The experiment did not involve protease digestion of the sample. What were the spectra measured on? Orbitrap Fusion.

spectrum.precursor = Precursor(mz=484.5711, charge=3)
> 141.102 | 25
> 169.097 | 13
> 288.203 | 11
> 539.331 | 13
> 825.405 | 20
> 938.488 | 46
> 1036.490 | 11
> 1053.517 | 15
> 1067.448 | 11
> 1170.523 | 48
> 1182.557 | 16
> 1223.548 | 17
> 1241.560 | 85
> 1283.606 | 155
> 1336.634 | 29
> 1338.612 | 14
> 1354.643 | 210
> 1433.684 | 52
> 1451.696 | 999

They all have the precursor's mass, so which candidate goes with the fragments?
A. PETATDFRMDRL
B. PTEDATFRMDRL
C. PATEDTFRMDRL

The answer is C. Matches among the b and y ions: 3 for A, 3 for B and 7 for C.

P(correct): 99%
Assignments:
- 1451.70: precursor
- 1354.64: y11
- 1283.61: y10
- 938.49: y7
- 1336.63: y11-18
- 141.10: a2
- 1182.56: y9
- 1053.52: y8
- 169.10: b2
- 1036.49: y8-17
- 288.20: y2